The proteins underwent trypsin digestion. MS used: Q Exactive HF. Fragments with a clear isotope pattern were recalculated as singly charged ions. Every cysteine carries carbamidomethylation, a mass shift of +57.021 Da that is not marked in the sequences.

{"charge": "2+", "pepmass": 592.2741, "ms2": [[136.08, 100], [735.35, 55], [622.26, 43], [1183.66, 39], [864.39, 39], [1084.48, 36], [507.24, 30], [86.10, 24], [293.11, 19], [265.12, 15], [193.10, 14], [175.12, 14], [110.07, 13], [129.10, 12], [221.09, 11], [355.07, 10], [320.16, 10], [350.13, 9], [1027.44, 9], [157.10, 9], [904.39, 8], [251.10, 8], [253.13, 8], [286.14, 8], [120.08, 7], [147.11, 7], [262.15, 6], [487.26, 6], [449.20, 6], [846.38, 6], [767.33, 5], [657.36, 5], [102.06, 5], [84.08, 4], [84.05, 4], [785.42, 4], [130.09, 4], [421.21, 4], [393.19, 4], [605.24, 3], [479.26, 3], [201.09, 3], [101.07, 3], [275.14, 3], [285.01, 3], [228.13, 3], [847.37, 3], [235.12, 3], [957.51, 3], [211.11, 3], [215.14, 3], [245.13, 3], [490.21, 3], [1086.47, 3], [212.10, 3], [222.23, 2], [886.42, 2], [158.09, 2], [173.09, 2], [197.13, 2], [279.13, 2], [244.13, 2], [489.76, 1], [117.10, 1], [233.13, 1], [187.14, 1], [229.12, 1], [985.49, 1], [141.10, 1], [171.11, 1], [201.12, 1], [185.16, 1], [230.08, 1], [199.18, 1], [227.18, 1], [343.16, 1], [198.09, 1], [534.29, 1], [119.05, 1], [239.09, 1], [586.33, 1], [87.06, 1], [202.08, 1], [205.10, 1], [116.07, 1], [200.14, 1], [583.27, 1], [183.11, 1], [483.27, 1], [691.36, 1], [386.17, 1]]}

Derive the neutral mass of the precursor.
1182.534 Da; that is (m/z − 1.00728) times 2.

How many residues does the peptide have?
It has 10 residues.

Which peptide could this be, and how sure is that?
VGYEIDNMSR (0.99)

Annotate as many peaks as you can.
84.05: imm. E-H2O, 86.10: imm. L/I, 87.06: imm. N, 102.06: imm. E, 129.10: a2, 136.08: imm. Y, 157.10: b2, 158.09: y1-NH3, 175.12: y1, 193.10: internal GY-CO, 201.12: internal ID-CO, 221.09: internal GY, 229.12: internal ID, 230.08: internal DN, 245.13: y2-NH3, 262.15: y2, 265.12: internal YE-CO, 293.11: internal YE, 320.16: b3, 343.16: internal IDN, 350.13: internal GYE, 393.19: y3, 421.21: a4, 449.20: b4, 490.21: y4-NH3, 507.24: y4, 583.27: precursor-H2O++, 605.24: y5-NH3, 622.26: y5, 735.35: y6, 846.38: y7-H2O, 847.37: y7-NH3, 864.39: y7, 904.39: b8-H2O, 1027.44: y8, 1084.48: y9

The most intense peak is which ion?
m/z 136.08 corresponds to imm. Y, i.e. the immonium ion of tyrosine.

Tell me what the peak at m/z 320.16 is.
The signal at m/z 320.16 is annotated b3: the first 3 residues (VGY), charge 1+.

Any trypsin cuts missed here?
There are none.